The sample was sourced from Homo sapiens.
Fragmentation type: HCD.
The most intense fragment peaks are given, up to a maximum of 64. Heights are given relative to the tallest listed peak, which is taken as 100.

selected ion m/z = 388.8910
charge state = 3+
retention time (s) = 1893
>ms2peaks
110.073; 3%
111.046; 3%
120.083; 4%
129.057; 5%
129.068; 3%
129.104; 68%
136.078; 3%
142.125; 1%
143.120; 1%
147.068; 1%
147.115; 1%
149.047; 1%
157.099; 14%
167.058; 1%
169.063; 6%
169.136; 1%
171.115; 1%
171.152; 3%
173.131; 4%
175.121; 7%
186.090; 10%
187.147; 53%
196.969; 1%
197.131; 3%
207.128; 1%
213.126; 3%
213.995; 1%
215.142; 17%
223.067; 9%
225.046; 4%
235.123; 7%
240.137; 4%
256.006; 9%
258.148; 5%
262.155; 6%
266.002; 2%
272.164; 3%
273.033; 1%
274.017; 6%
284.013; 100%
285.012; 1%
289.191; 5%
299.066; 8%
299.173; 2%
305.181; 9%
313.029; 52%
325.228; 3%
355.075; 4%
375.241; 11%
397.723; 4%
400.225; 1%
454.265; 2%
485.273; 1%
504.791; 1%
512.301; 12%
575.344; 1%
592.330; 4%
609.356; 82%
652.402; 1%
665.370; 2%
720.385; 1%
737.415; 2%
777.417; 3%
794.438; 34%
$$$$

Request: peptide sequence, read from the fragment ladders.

The precursor has m/z 388.8910 and charge 3+, which gives a neutral mass of 1163.651 Da.

y ions, from the C-terminus, starting at water plus a proton (19.018):
y1 175.121: +156.103 = R
y2 262.155: +87.034 = S
y3 375.241: +113.086 = L/I
y4 512.301: +137.060 = H
y5 609.356: +97.055 = P
y6 737.415: +128.059 = Q
y7 794.438: +57.023 = G
From the last y ion to the whole peptide (MH+): 370.22 = a gap of unknown composition

b series, read from the N-terminus, starting from a proton (1.007):
b ion 157.099: +156.092 = a gap (could be R, or G + V, in either order)
b ion 258.148: +101.049 = T

Joining the ladders at b 258.148 and y 794.438: 113.08 = L/I

Together the steps give [156.092 Da]TLGQPHLSR, with each open stretch written as its mass. L stands for leucine or isoleucine, which have the same mass.

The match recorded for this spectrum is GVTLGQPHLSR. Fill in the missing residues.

156.092: GV, 156.090 by calculation
The peptide's calculated mass is 1163.641 Da.

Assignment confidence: firm
Fragment assignments: 110.073 -> immonium H, 129.104 -> a2, 143.120 -> int(LG-CO), 157.099 -> b2, 171.115 -> int(LG), 175.121 -> y1, 186.090 -> int(GQ), 187.147 -> int(TL-CO), 197.131 -> int(TL-H2O), 207.128 -> int(PH-CO), 215.142 -> int(TL), 235.123 -> int(PH), 240.137 -> b3-H2O, 258.148 -> b3, 262.155 -> y2, 272.164 -> int(TLG), 299.173 -> int(LGQ), 305.181 -> y5++, 375.241 -> y3, 397.723 -> y7++, 400.225 -> int(TLGQ), 454.265 -> y8++, 504.791 -> y9++, 512.301 -> y4, 592.330 -> y5-NH3, 609.356 -> y5, 720.385 -> y6-NH3, 737.415 -> y6, 777.417 -> y7-NH3, 794.438 -> y7